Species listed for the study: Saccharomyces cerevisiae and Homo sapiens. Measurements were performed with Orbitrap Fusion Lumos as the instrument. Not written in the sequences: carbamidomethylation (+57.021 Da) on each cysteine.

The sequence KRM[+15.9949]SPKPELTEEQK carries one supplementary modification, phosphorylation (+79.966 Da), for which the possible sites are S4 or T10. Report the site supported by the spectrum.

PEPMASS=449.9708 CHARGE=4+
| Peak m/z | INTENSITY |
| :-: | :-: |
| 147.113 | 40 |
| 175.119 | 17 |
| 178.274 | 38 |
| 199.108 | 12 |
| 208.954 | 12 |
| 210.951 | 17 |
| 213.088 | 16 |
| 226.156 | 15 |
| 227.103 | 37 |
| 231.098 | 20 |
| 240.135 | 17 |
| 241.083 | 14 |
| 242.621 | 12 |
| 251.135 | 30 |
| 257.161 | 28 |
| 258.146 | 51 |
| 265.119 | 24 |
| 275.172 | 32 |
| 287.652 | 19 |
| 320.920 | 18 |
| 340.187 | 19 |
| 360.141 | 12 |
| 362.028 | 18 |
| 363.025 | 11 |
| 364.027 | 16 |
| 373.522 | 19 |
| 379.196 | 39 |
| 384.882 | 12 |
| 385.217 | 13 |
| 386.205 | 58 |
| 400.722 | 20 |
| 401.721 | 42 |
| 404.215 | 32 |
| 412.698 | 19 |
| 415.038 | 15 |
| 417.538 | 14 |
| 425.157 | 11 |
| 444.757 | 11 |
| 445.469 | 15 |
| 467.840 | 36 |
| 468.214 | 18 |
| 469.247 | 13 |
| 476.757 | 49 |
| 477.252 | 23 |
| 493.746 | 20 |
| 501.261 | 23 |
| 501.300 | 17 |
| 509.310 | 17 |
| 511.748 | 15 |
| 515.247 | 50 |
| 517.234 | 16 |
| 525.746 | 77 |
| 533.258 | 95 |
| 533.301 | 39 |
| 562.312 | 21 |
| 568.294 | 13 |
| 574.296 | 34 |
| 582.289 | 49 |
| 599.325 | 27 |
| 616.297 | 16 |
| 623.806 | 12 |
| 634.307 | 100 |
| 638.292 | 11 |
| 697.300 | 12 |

b_6++ at 412.698 and b_8++ at 525.746: consistent with S4, not with T10. The peptide is KRM[+15.9949]S[+79.9663]PKPELTEEQK; the site is S4.

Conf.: confident
Identified fragments: {"147.11": "y_1", "199.11": "int PE-CO", "213.09": "int TE-H2O", "226.16": "int PK", "227.10": "int PE", "231.10": "int TE", "251.14": "b_4-H3PO4++", "257.16": "y_2-H2O", "258.15": "y_2-NH3", "275.17": "y_2", "340.19": "int PEL", "360.14": "int TEE", "386.21": "y_3-H2O", "404.22": "y_3", "412.70": "b_6++", "445.47": "precursor-H2O++++", "476.76": "b_8-H3PO4++", "477.25": "b_8-H3PO4++ isotope", "501.26": "b_4-H3PO4", "515.25": "y_4-H2O", "517.23": "b_8-NH3++", "525.75": "b_8++", "533.26": "y_4", "533.30": "b_9-H3PO4++", "582.29": "b_9++", "616.30": "y_5-H2O", "623.81": "b_10-H2O++", "634.31": "y_5"}